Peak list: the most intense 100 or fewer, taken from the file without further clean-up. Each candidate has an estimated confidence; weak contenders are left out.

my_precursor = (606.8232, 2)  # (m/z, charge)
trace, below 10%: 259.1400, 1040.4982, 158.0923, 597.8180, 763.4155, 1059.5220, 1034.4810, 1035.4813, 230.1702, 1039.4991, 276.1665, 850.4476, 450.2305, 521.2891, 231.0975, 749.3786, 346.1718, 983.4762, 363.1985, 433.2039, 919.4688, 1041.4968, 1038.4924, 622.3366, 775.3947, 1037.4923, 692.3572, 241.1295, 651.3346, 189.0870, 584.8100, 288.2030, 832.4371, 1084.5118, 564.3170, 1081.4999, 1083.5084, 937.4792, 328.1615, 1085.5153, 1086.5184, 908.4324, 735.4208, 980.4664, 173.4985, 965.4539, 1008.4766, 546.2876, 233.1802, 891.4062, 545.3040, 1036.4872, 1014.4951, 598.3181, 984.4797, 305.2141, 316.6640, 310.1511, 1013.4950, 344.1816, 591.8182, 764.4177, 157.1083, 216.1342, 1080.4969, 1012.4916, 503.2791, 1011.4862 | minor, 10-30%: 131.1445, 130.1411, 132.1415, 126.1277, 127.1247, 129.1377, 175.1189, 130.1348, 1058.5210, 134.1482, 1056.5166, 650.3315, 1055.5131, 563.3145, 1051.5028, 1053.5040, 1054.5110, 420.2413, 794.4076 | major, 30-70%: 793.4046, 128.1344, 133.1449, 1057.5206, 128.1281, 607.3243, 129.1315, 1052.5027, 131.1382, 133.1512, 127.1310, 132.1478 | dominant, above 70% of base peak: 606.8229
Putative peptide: [TMTpro]-DTEISSTR (0.99)
PTMs: a TMTpro tag on the N-terminus | Mass error: +0.0 ppm | Intensity explained: 75% | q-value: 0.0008 | Source protein: Sarcolemmal membrane-associated protein (Slmap, P0C219) | Protein positions: 595-602 | Measured neutral mass: 1211.632 Da
Fragment matches: 126.1277 (tag reporter), 127.1247 (tag reporter), 127.1310 (tag reporter), 128.1281 (tag reporter), 128.1344 (tag reporter), 129.1315 (tag reporter), 129.1377 (tag reporter), 130.1348 (tag reporter), 130.1411 (tag reporter), 131.1382 (tag reporter), 131.1445 (tag reporter), 132.1415 (tag reporter), 132.1478 (tag reporter), 133.1449 (tag reporter), 133.1512 (tag reporter), 134.1482 (tag reporter), 157.1083 (y1-18), 158.0923 (y1-17), 175.1189 (y1), 189.0870 (internal ST), 231.0975 (internal TE), 259.1400 (y2-17), 276.1665 (y2), 305.2141 (intact tag), 344.1816 (internal TEI), 346.1718 (y3-17), 363.1985 (y3), 420.2413 (b1), 433.2039 (y4-17), 450.2305 (y4), 503.2791 (b2-18), 521.2891 (b2), 545.3040 (y5-18), 546.2876 (y5-17), 563.3145 (y5), 564.3170 (y5+i), 597.8180 (p-18(2+)), 598.3181 (p-18(2+)+i), 606.8229 (p(2+)), 607.3243 (p(2+)+i), 622.3366 (a3), 650.3315 (b3), 651.3346 (b3+i), 692.3572 (y6), 735.4208 (a4), 763.4155 (b4), 764.4177 (b4+i), 775.3947 (y7-18), 793.4046 (y7), 794.4076 (y7+i), 832.4371 (b5-18), 850.4476 (b5), 919.4688 (b6-18), 937.4792 (b6)

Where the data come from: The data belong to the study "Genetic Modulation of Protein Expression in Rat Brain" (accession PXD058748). The sample was prepared from Rattus norvegicus. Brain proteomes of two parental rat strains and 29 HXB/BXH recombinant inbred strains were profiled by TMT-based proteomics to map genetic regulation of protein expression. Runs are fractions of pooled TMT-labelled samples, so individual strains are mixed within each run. The protein sample was treated with trypsin for digestion. Instrument used: Orbitrap Fusion. Fragmentation used: HCD.